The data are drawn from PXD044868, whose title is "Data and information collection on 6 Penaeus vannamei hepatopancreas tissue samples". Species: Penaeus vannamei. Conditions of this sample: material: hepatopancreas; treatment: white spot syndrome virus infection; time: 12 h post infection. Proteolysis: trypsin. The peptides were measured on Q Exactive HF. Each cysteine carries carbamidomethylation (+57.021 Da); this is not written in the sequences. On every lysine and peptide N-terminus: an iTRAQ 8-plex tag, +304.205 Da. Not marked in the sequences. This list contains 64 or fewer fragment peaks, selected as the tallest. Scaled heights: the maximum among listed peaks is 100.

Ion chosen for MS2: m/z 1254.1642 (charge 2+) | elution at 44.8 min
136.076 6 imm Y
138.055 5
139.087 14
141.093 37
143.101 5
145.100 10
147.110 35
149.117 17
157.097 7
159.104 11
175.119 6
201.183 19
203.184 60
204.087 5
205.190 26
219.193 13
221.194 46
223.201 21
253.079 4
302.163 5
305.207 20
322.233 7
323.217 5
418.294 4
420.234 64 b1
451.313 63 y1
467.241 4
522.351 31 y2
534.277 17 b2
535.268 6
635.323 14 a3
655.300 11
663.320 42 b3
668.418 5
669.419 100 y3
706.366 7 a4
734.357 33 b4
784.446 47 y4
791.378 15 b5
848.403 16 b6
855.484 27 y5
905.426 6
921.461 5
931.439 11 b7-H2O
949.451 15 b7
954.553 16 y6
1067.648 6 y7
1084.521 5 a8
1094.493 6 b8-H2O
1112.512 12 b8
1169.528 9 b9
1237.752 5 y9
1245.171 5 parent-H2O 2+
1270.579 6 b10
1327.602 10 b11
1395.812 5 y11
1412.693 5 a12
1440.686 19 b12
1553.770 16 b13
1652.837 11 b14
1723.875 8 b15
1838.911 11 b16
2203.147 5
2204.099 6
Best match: DNEAGGTYGTGLIVAN(+0.98)FAK
Confidence: 99%
Close rivals: nothing close
Error: -1.1 ppm
Matched intensity: 61%
Backbone bonds with an ion: 18 of 18
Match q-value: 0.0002
Species: Penaeus vannamei
Precursor neutral mass: 2506.314 Da
Order not fixed by the main ion series: none